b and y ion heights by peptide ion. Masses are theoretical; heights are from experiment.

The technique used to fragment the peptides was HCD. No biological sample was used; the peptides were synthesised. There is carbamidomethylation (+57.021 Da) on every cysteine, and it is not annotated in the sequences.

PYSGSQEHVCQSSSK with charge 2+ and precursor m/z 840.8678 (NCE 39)
147.113	718	y1
234.145	255	y2
261.123	636	b2
321.177	516	y3
348.155	311	b3
408.209	530	y4
696.298	999	y6
795.367	839	y7
886.369	354	b8
932.425	794	y8
1061.468	316	y9
1333.580	334	y12
1420.612	305	y13

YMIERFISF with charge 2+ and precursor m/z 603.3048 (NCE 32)
166.086	431	y1
253.118	227	y2
295.111	137	b2
693.339	93	b5
798.414	283	y6
840.407	202	b6
911.499	999	y7
953.491	172	b7
1042.539	231	y8

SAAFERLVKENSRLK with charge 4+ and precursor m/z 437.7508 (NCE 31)
147.113	37	y1
159.076	160	b2
230.114	13	b3
260.197	7	y2
309.190	16	y5 2+
373.711	31	y6 2+
414.926	13	y10 3+
416.298	6	y3
437.759	83	y7 2+
457.940	29	y11 3+
503.330	33	y4
506.963	215	y12 3+
530.642	999	y13 3+
534.630	4	b14 3+
554.321	251	y14 3+
566.311	3	b10 2+
617.373	102	y5
621.886	20	y10 2+
686.407	67	y11 2+
746.416	97	y6
759.941	77	y12 2+
795.460	15	y13 2+
874.510	31	y7

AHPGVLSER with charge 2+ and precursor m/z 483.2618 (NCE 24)
175.119	10	y1
209.103	668	b2
304.162	1	y2
306.156	5	b3
363.178	3	b4
379.214	86	y7 2+
391.194	5	y3
447.743	28	y8 2+
462.246	6	b5
504.278	12	y4
575.330	3	b6
603.346	6	y5
660.367	26	y6
757.420	999	y7
791.405	2	b8

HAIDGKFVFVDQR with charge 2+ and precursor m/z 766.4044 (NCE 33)
175.119	136	y1
209.103	999	b2
303.178	983	y2
322.187	171	b3
418.204	67	y3
437.214	184	b4
494.236	26	b5
517.273	42	y4
548.301	17	y9 2+
605.814	15	y10 2+
622.331	86	b6
662.356	28	y11 2+
664.341	128	y5
697.875	72	y12 2+
763.410	124	y6
769.399	29	b7
868.468	57	b8
910.478	217	y7
1015.536	20	b9
1038.573	42	y8
1095.595	251	y9
1114.604	9	b10
1210.621	218	y10
1229.631	79	b11
1323.706	253	y11
1394.743	99	y12

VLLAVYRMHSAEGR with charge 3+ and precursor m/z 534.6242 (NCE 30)
175.119	62	y1
181.095	35	y3 2+
213.160	228	b2
232.140	41	y2
326.244	37	b3
397.281	14	b4
432.220	17	y4
472.230	12	y8 2+
519.252	34	y5
553.762	150	y9 2+
603.296	205	y10 2+
621.345	12	b11 2+
638.814	564	y11 2+
656.311	14	y6
695.356	999	y12 2+
751.898	195	y13 2+
787.352	12	y7

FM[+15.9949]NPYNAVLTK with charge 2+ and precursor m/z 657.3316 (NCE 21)
147.113	46	y1
248.160	105	y2
295.111	649	b2
361.245	140	y3
409.154	411	b3
453.258	13	y8 2+
460.313	47	y4
506.207	12	b4
510.280	90	y9 2+
531.350	49	y5
583.797	143	y10 2+
645.393	45	y6
669.270	14	b5
783.313	26	b6
808.456	40	y7
854.350	28	b7
905.509	706	y8
953.419	70	b8
1019.552	999	y9
1066.503	41	b9
1167.550	24	b10

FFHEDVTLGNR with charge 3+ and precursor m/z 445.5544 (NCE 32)
175.119	745	y1
230.137	36	y4 2+
289.162	52	y2
338.640	218	b5 2+
346.183	999	y3
432.203	357	b3
459.267	707	y4
560.315	318	y5
676.273	698	b5
775.341	326	b6
876.389	84	b7
903.453	27	y8